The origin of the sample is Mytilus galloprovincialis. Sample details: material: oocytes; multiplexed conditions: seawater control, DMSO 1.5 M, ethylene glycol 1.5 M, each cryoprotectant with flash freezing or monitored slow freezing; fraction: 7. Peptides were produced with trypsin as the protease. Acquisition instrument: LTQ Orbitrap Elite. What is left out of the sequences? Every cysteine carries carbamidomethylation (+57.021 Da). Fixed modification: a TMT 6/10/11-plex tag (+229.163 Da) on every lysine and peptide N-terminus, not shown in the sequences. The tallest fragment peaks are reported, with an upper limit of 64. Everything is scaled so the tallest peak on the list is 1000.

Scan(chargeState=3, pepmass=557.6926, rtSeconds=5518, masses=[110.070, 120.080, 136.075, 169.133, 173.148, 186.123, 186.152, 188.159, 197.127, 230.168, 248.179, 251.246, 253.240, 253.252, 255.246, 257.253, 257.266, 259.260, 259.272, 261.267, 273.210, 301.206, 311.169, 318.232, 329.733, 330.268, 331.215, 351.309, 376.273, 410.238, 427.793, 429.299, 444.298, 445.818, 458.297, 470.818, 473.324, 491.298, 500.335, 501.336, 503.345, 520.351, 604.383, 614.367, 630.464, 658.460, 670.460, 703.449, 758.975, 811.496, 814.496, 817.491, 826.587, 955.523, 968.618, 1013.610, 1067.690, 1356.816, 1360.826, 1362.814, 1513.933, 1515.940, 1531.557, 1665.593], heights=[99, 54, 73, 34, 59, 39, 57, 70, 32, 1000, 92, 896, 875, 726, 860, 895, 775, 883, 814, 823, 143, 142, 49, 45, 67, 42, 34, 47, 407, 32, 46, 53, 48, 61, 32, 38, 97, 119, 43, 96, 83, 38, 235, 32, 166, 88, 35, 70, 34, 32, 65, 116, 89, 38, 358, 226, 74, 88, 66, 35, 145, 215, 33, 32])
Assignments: 376.273 is y1+ +K; 491.298 is y2+ +D; 604.383 is y3+ +L; 703.449 is y4+ +V; 817.491 is y5+ +N; 1013.610 is y7+ +PV; 301.206 is b1+ +A; 658.460 is b2+ +K; 329.733 is b2++; 427.793 is b4++ +PV; 968.618 is b5+ +N; 1067.690 is b6+ +V; 273.210 is a1+; 630.464 is a2+; 230.168 is intact tag
Possible identities:
#1 AKPVNVLDK, very strong
Modified residues: only the fixed ones
Chemical formula: C68[13C]12H138N15[15N]3O19
Monoisotopic mass: 1670.0699 Da
Precursor error: -8.3 ppm
Intensity explained: 25%
Cleavages seen: 7 of 8
Residues whose order the peaks leave open: P3-V4